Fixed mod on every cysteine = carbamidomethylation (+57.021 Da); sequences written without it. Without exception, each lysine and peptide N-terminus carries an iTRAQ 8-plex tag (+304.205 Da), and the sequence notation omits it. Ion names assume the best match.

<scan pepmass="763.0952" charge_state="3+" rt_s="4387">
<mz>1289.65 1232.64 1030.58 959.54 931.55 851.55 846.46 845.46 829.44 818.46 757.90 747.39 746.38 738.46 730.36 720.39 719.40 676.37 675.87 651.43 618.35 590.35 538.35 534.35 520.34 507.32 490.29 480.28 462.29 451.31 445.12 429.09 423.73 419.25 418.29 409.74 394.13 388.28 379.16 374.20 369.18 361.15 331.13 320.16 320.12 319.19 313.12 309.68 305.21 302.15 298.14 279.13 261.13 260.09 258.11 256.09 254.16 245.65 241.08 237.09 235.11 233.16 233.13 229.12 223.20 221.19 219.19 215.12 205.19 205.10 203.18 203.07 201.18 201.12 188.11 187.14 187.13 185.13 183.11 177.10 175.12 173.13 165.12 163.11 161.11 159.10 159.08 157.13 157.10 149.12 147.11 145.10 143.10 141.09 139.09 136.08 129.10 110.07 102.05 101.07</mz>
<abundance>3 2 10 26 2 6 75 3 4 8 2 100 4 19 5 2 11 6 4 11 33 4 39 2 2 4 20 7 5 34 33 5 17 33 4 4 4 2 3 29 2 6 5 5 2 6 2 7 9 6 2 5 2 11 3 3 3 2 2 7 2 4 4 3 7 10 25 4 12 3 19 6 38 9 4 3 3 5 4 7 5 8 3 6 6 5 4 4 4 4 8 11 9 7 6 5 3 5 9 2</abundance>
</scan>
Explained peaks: 451.31 is y1 +K, 538.35 is y2 +S, 651.43 is y3 +L, 738.46 is y4 +S, 851.55 is y5 +L, 419.25 is b1 +N, 490.29 is b2 +A, 618.35 is b3 +Q, 747.39 is b4 +E, 846.46 is b5 +V, 959.54 is b6 +L, 1030.58 is b7 +A, 1232.64 is b9 +SD, 1289.65 is b10 +G, 520.34 is y2-H2O, 730.36 is b4-NH3, 462.29 is a2, 590.35 is a3, 719.40 is a4, 818.46 is a5, 931.55 is a6, 157.13 is internal LA-CO, 159.08 is internal AS, 173.13 is internal LS-CO, 177.10 is internal GF-CO, 183.11 is internal LS-H2O, 185.13 is internal LA, 201.12 is internal LS, 203.07 is internal SD, 205.10 is internal GF, 229.12 is internal EV, 258.11 is internal QE, 260.09 is internal SDG, 320.12 is internal DGF, 331.13 is internal ASDG, 101.07 is Imm-Q, 102.05 is Imm-E, 305.21 is cleaved tag
Possible peptides:
1) NAQEVLASDGFLSLSK	0.99
Modified residues: only the fixed ones | Precursor error: -1.9 ppm | Share of listed intensity explained: 56% | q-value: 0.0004 | Precursor neutral mass: 2286.264 Da | Order taken from the database: S8-D9

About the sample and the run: Species sampled: Rattus rattus. The digesting enzyme was trypsin. Mass spectrometer LTQ Orbitrap Velos, fragmentation HCD.